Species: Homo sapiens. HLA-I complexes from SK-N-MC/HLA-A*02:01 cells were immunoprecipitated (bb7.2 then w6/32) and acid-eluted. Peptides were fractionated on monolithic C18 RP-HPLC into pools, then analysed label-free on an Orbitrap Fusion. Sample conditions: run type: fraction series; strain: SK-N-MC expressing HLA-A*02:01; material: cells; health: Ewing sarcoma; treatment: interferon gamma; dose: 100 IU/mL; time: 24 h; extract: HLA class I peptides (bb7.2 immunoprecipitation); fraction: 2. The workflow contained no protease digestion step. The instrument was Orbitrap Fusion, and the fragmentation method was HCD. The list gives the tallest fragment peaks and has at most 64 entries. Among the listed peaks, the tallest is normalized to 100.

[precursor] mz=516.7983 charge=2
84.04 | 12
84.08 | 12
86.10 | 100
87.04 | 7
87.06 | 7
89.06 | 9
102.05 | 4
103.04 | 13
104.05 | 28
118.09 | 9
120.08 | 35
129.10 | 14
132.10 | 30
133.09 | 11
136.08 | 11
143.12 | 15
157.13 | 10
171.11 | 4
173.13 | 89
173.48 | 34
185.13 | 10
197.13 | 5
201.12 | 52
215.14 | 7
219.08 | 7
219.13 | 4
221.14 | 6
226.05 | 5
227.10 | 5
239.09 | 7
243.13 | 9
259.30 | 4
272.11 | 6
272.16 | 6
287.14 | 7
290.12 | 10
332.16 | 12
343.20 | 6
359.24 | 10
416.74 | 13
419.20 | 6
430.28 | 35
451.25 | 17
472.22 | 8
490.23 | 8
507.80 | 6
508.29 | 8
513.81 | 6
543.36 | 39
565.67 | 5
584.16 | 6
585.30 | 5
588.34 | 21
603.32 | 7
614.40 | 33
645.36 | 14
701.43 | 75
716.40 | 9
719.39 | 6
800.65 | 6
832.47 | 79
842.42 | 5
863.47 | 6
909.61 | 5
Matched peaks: 132.10 (y1 +L); 359.24 (y3 +AR); 430.28 (y4 +A); 543.36 (y5 +L); 614.40 (y6 +A); 701.43 (y7 +S); 832.47 (y8 +M); 416.74 (y8(2+)); 201.12 (b2 +SL); 332.16 (b3 +M); 419.20 (b4 +S); 490.23 (b5 +A); 603.32 (b6 +L); 451.25 (b9(2+) +AAR); 472.22 (b5-H2O); 585.30 (b6-H2O); 173.13 (a2); 507.80 (prec-H2O(2+)); 157.13 (AL-CO internal); 185.13 (AL internal); 219.08 (MS internal); 272.11 (MSA-H2O internal); 272.16 (SAL internal); 290.12 (MSA internal); 343.20 (SALA internal); 86.10 (Imm-L/I); 104.05 (Imm-M)
First choice: SLMSALAARL [very high]
Elemental formula: C44H81N13O13S
Calculated monoisotopic mass: 1031.5798 Da
Error: +2.2 ppm
Explained intensity: 67%
Bonds covered: 7 of 9
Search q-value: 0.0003
Source protein: Bifunctional methylenetetrahydrofolate dehydrogenase/cyclohydrolase, mitochondrial (MTHFD2, P13995)
Protein positions: 5-14
Neutral mass: 1031.582 Da
Order taken from the database: S1-L2, A8-R9